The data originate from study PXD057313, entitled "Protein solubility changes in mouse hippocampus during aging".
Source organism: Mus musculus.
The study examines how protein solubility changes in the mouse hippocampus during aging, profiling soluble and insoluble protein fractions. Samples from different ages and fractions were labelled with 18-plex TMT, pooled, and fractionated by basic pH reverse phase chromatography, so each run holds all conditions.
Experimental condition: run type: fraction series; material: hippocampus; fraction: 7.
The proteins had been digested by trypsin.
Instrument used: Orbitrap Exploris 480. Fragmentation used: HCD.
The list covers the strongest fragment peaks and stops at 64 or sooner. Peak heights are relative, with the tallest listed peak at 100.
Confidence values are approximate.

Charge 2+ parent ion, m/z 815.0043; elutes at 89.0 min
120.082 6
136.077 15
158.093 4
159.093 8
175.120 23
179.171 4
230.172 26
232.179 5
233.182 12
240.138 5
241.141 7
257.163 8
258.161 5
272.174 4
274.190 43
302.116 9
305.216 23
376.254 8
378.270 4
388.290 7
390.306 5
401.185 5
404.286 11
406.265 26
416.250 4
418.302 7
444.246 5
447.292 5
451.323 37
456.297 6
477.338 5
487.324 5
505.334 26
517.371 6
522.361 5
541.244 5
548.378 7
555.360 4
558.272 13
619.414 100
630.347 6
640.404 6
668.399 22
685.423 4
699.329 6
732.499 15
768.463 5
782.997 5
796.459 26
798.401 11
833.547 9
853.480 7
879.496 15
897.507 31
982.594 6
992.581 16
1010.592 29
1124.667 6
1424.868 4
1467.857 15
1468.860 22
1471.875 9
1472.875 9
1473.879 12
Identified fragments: 619.414 is y3, 451.323 is y1, 897.507 is b5, 1010.592 is b6, 505.334 is b2, 796.459 is b4, 406.265 is b1, 305.216 is tag ion, 668.399 is b3, 992.581 is b6-H2O, 879.496 is b5-H2O, 732.499 is y4, 136.077 is Y immonium, 833.547 is y5, 982.594 is a6, 1124.667 is y7, 640.404 is a3, 487.324 is b2-H2O, 768.463 is a4, 522.361 is y2, 477.338 is a2, 378.270 is a1
Interpretation: [TMTpro]-TVYQTLPAK[TMTpro]
Posterior probability: 99%
Modifications: a TMTpro tag on the N-terminus and a TMTpro tag on K9 | Theoretical neutral mass: 1627.9794 Da | Share of listed intensity explained: 53% | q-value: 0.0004 | From protein: Oxysterol-binding protein 2 (Osbp2, Q5QNQ6) | Location: 769-777 | Organism: Mus musculus | Precursor neutral mass: 1627.994 Da | Stretches of unproven order: none